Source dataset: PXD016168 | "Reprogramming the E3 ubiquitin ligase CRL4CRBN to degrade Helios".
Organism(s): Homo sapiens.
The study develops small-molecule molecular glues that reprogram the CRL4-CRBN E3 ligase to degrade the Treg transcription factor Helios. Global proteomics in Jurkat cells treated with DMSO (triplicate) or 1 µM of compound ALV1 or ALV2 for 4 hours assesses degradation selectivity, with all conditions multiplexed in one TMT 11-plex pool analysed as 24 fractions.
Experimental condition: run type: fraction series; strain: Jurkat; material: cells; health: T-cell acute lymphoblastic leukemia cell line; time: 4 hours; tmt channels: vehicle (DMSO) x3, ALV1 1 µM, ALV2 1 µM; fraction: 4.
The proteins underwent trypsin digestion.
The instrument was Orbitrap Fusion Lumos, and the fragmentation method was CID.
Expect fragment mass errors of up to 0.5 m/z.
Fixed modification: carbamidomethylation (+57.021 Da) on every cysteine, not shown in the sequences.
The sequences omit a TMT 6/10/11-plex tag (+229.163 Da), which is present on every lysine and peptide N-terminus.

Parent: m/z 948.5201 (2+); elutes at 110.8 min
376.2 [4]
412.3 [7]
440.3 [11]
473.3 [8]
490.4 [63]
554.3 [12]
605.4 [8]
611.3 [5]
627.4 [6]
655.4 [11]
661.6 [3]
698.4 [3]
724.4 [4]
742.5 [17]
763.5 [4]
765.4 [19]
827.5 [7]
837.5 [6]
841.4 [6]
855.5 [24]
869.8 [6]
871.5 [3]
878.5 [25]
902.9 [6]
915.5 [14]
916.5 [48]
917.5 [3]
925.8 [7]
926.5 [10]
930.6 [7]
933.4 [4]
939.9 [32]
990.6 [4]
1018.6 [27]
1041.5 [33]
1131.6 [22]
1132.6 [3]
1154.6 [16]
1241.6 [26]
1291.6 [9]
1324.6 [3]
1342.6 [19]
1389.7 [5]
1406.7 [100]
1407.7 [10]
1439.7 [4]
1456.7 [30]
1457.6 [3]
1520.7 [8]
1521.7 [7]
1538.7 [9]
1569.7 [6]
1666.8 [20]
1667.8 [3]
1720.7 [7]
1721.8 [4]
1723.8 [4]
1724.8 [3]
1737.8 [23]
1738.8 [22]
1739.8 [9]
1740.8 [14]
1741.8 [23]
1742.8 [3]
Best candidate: PINTSLYLCDNK (confidence 99%)
Elemental formula: C78[13C]8H140N18[15N]2O25S | Calculated mass: 1895.0228 Da | Mass error: +1.5 ppm | Cleavages seen: 11 of 11 | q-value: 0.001 | Taxon: Homo sapiens | Precursor neutral mass: 1895.026 Da
Peak annotations: 376.2 [y1] | 412.3 [a2] | 440.3 [b2] | 473.3 [y2-NH3] | 490.4 [y2] | 554.3 [b3] | 605.4 [y3] | 627.4 [a4] | 655.4 [b4] | 724.4 [b5-H2O] | 742.5 [b5] | 765.4 [y4] | 827.5 [a6] | 837.5 [b6-H2O] | 855.5 [b6] | 878.5 [y5] | 939.9 [parent-H2O^2] | 990.6 [a7] | 1018.6 [b7] | 1041.5 [y6] | 1131.6 [b8] | 1132.6 [b8+i] | 1154.6 [y7] | 1241.6 [y8] | 1291.6 [b9] | 1324.6 [y9-H2O] | 1342.6 [y9] | 1389.7 [b10-NH3] | 1406.7 [b10] | 1407.7 [b10+i] | 1439.7 [y10-NH3] | 1456.7 [y10] | 1457.6 [y10+i] | 1520.7 [b11] | 1521.7 [b11+i] | 1569.7 [y11]